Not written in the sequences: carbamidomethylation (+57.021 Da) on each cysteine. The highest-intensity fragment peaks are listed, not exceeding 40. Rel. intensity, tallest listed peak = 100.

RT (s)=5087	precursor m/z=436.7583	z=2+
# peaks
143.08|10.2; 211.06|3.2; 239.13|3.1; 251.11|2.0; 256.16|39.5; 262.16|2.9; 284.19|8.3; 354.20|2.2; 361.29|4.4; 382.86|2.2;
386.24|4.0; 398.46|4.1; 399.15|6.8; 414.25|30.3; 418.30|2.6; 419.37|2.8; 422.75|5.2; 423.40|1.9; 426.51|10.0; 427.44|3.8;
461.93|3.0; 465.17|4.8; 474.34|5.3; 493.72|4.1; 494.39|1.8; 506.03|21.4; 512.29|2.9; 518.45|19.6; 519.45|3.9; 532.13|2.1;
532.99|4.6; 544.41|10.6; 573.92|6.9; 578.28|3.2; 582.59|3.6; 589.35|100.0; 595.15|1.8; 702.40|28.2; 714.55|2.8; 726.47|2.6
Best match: AVIDLVDK
Estimated probability: 99%
Could also be: nothing close
Modifications: none; Calculated monoisotopic mass: 871.5015 Da; Precursor mass error: +0.6 ppm; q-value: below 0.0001; Source protein: 4-hydroxy-tetrahydrodipicolinate synthase (dapA, A0AAE3D3T6); Order not fixed by the main ion series: A1-V2
Annotation:
ion	m/z
y2	262.16
y3	361.29
y4	474.34
y5	589.35
y6	702.40
b3	284.19
b4	399.15
b5	512.29
b7	726.47
b5-H2O	494.39
a2	143.08
a3	256.16

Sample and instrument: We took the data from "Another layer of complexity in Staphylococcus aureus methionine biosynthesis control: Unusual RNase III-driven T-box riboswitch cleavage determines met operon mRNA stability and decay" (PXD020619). Derived from Staphylococcus aureus subsp. aureus str. Newman. Digestion enzyme: trypsin. Which fragmentation method? CID. Fragment tolerance: 0.5 m/z.